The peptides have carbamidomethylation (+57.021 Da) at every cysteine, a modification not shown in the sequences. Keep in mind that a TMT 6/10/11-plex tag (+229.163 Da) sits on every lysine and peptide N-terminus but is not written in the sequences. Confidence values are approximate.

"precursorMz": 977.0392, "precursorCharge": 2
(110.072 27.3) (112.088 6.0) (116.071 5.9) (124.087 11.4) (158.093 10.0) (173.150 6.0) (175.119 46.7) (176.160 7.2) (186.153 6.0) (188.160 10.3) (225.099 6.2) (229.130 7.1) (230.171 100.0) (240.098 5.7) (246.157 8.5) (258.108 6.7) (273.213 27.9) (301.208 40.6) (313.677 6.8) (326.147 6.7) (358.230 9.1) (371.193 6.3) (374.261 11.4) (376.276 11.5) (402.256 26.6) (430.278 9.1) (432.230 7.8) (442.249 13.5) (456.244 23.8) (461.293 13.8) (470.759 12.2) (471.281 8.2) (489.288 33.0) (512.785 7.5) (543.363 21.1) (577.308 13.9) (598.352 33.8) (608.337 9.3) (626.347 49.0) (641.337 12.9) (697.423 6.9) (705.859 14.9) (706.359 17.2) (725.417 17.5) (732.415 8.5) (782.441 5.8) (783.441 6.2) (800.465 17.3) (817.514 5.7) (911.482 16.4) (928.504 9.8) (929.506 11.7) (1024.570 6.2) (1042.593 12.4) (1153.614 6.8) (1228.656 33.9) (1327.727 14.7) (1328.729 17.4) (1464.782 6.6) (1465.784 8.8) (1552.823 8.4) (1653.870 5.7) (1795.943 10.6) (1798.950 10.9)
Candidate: ATSHVGEIEQELALAR 99%
Formula: C81[13C]4H142N23[15N]O28; Calculated monoisotopic mass: 1952.0530 Da; Error: +5.6 ppm; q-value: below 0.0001; Protein's organism: Mus musculus; Neutral mass: 1952.064 Da; Order not fixed by the main ion series: A13-L14
Peaks accounted for:
mz,ion
230.171,cleaved tag
626.347,b4
175.119,y1
301.208,b1
1228.656,y11
598.352,a4
489.288,b3
273.213,a1
110.072,H immonium
402.256,b2
543.363,y5
725.417,b5
1328.729,y12 M+1
800.465,y7
706.359,b11^2 M+1
911.482,b7
705.859,b11^2
1327.727,y12
577.308,b9^2
461.293,a3
641.337,b10^2
1042.593,y9
929.506,y8
374.261,a2
158.093,y1-17
608.337,b4-18
430.278,y4
1465.784,y13 M+1
246.157,y2
471.281,b3-18
512.785,b8^2
229.130,y2-17
697.423,a5
1153.614,b9
326.147,internal TSH
258.108,internal EQ
1464.782,y13
371.193,internal IEQ
783.441,y7-17
1024.570,b8
225.099,internal SH
112.088,R-17 immonium
782.441,b6
240.098,internal EQ-18

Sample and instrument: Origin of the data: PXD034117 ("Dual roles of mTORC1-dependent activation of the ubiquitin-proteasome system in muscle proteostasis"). Source species: Mus musculus. Conditions of this sample: material: skeletal muscle. Peptides were generated by digestion with trypsin. MS/MS acquired on Q Exactive HF.